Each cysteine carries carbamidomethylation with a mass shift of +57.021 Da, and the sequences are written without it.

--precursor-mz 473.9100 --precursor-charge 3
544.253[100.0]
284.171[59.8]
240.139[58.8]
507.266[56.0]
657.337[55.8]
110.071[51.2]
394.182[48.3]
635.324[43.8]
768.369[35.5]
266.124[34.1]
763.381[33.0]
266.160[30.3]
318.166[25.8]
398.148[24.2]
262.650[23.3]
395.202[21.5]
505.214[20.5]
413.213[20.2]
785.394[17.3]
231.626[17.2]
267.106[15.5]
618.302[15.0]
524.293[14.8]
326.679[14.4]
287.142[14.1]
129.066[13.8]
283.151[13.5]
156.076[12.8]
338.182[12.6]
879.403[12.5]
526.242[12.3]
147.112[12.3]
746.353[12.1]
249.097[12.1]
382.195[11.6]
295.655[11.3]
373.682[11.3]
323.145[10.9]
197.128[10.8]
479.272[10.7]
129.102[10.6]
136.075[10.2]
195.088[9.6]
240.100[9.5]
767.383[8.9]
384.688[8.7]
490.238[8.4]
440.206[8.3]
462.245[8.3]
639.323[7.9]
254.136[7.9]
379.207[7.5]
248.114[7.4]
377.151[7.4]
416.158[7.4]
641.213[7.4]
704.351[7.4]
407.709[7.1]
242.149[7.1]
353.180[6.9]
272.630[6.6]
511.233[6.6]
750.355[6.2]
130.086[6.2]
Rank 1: AGHQLQQIMEHK
Assignment confidence: secure
Mods: none
Elemental formula: C60H98N20O18S
Calculated monoisotopic mass: 1418.7089 Da
Matched intensity: 74%
Taxon: Homo sapiens
Order taken from the database: A1-G2
Explained peaks:
m/z 110.071: imm. H
m/z 129.066: b2
m/z 129.102: y1-H2O
m/z 130.086: y1-NH3
m/z 147.112: y1
m/z 195.088: internal GH
m/z 242.149: internal QL
m/z 248.114: b3-H2O
m/z 249.097: internal EH-H2O
m/z 254.136: b5 2+
m/z 266.124: b3
m/z 266.160: y2-H2O
m/z 267.106: internal EH
m/z 272.630: y4 2+
m/z 284.171: y2
m/z 318.166: b6 2+
m/z 323.145: internal GHQ
m/z 373.682: b7-NH3 2+
m/z 377.151: b4-NH3
m/z 379.207: internal HQL
m/z 382.195: b7 2+
m/z 384.688: y6-NH3 2+
m/z 394.182: b4
m/z 395.202: y3-H2O
m/z 398.148: internal MEH
m/z 413.213: y3
m/z 479.272: a5
m/z 490.238: b5-NH3
m/z 507.266: b5
m/z 511.233: internal IMEH
m/z 526.242: y4-H2O
m/z 544.253: y4
m/z 618.302: b6-NH3
m/z 635.324: b6
m/z 639.323: y5-H2O
m/z 657.337: y5
m/z 746.353: b7-NH3
m/z 763.381: b7
m/z 767.383: y6-H2O
m/z 768.369: y6-NH3
m/z 785.394: y6

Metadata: The sample was obtained from Homo sapiens. Method used for fragmentation: HCD.